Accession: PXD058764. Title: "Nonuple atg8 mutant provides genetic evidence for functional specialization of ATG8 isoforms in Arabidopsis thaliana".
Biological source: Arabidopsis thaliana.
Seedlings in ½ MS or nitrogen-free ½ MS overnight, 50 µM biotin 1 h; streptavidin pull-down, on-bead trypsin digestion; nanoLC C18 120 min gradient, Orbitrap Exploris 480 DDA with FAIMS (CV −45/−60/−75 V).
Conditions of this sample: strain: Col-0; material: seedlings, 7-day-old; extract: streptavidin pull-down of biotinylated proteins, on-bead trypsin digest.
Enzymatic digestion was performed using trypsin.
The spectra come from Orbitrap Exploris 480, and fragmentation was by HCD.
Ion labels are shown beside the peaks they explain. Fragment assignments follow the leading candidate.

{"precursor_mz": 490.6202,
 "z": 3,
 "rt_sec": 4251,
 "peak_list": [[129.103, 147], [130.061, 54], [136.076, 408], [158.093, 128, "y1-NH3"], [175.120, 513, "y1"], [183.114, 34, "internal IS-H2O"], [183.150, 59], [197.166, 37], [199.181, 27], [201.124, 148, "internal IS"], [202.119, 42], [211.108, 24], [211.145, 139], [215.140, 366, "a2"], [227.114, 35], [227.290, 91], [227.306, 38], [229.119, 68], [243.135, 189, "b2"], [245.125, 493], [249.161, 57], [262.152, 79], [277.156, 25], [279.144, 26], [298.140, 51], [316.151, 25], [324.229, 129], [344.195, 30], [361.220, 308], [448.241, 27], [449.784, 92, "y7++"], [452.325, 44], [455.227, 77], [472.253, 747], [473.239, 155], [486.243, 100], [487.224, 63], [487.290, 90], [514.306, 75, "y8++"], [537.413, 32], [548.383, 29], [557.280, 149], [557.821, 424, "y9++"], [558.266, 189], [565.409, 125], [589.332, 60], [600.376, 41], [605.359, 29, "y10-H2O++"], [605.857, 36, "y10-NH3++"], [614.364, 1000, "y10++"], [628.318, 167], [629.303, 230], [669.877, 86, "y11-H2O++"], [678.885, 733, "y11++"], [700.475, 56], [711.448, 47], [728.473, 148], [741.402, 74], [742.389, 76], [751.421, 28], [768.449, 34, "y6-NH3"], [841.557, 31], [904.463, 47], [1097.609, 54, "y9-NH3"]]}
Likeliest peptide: IEISELNRVIQR
Chance of being right: 90%
Mods: none
Calculated mass: 1468.8362 Da
Bond coverage: 6 of 11
Order taken from the database: L6-Q11